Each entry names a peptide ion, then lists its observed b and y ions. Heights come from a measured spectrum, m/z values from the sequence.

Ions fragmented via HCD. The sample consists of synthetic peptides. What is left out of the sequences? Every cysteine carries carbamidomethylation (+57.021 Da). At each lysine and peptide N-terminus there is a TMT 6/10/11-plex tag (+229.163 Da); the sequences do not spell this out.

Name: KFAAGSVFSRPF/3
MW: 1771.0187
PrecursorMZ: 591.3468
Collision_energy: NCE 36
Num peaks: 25
166.086 1 y1
263.139 100 y2
294.218 38 b1(2+)
367.752 54 b2(2+)
403.270 91 b3(2+)
419.240 3 y3
438.789 40 b4(2+)
467.300 34 b5(2+)
506.272 12 y4
510.816 84 b6(2+)
560.350 91 b7(2+)
587.428 7 b1
633.884 49 b8(2+)
653.341 26 y5
677.400 38 b9(2+)
752.409 10 y6
755.451 4 b10(2+)
805.534 3 b3
839.441 10 y7
896.462 31 y8
967.500 32 y9
1020.624 6 b6
1038.537 15 y10
1119.693 3 b7
1185.605 16 y11

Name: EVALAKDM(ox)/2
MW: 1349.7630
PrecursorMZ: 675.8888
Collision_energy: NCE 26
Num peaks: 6
359.213 22 b1
535.852 11 b6(2+)
593.366 100 b7(2+)
642.402 11 b4
893.496 22 y6
992.565 11 y7

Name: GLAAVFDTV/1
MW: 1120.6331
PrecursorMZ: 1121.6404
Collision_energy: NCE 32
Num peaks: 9
219.134 1 y2
287.192 12 b1
400.276 29 b2
471.313 49 b3
542.350 100 b4
641.418 66 b5
788.487 16 b6
903.514 41 b7
1004.561 7 b8

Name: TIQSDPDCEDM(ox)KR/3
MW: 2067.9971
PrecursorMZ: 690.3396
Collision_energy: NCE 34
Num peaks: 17
175.119 5 y1
266.692 2 y2(2+)
331.218 8 b1
340.210 13 y3(2+)
397.723 3 y4(2+)
444.302 7 b2
542.260 23 y6(2+)
572.361 5 b3
648.300 100 y8(2+)
659.393 3 b4
749.329 1 y10(2+)
774.419 86 b5
813.358 1 y11(2+)
869.901 3 y12(2+)
947.950 2 b12(2+)
986.499 10 b7
1390.599 2 b10

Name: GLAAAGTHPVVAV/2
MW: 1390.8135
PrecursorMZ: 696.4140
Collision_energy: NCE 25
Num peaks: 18
288.192 3 y3
400.276 2 b2
454.761 25 b8(2+)
471.313 1 b3
484.313 27 y5
503.288 7 b9(2+)
542.350 2 b4
552.822 71 b10(2+)
553.322 46 y12(2+)
602.356 100 b11(2+)
613.387 3 b5
621.372 2 y6
637.875 70 b12(2+)
670.409 1 b6
771.456 12 b7
850.478 1 y9
908.515 29 b8
992.552 1 y11

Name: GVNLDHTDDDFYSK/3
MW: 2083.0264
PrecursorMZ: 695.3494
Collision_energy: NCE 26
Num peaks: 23
376.276 16 y1
386.260 1 b2
433.240 41 b6(2+)
463.308 50 y2
483.764 32 b7(2+)
500.303 3 b3
541.277 28 b8(2+)
598.791 40 b9(2+)
613.387 4 b4
626.371 57 y3
656.304 100 b10(2+)
678.817 23 y9(2+)
728.414 45 b5
729.839 58 b11(2+)
736.331 2 y10(2+)
773.440 35 y4
811.370 25 b12(2+)
854.886 6 b13(2+)
865.473 7 b6
888.466 19 y5
1003.493 16 y6
1118.520 28 y7
1219.568 19 y8

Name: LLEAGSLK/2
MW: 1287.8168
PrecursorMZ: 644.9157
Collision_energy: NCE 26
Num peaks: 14
343.254 100 b1
376.276 47 y1
456.338 70 b2
489.360 20 y2
576.392 16 y3
585.381 85 b3
633.413 70 y4
656.418 49 b4
704.450 92 y5
713.440 17 b5
800.472 24 b6
833.493 72 y6
913.556 20 b7
946.577 99 y7

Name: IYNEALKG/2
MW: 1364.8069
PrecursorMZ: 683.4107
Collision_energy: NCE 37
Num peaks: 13
343.254 100 b1
433.297 67 y2
506.318 42 b2
546.381 47 y3
617.418 62 y4
620.361 38 b3
645.895 39 b7(2+)
746.461 30 y5
749.403 74 b4
820.440 73 b5
860.504 45 y6
933.524 45 b6
1023.567 92 y7